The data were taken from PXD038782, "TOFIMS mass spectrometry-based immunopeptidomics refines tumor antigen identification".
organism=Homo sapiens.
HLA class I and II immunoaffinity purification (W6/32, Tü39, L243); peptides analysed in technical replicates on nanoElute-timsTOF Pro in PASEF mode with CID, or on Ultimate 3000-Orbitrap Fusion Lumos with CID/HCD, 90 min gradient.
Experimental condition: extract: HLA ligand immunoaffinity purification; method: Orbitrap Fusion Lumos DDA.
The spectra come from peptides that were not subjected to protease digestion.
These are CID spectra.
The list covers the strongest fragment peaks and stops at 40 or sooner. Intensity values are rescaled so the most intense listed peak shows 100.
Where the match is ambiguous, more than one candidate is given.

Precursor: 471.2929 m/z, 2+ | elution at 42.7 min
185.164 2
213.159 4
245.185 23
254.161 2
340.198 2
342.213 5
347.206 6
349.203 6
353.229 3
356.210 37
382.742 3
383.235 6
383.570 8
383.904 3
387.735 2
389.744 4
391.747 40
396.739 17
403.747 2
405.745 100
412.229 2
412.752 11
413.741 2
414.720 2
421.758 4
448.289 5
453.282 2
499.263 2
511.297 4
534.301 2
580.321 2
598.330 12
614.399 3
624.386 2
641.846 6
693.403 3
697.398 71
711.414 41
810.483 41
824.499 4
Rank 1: VPRSASVLL
Probability: 0.99
Lower-ranked matches: n/a
Elemental formula: C42H76N12O12
Calculated monoisotopic mass: 940.5706 Da
Mass error: +0.7 ppm
Explained intensity: 63%
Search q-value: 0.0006
From protein: Transmembrane emp24 domain-containing protein 3 (TMED3, Q9Y3Q3)
Organism: Homo sapiens
Neutral mass: 940.571 Da
Stretches of unproven order: P2-R3, S4-A5
Fragment matches:
185.164,int(VL-CO)
213.159,int(VL)
245.185,y(2)
254.161,int(PR)
340.198,b(7)-H2O++
349.203,b(7)++
353.229,b(3)
396.739,b(8)-H2O++
405.745,b(8)++
412.229,int(PRSA)
412.752,y(8)-H2O++
421.758,y(8)++
499.263,int(PRSAS)
511.297,b(5)
580.321,b(6)-H2O
598.330,b(6)
697.398,b(7)
810.483,b(8)
824.499,y(8)-H2O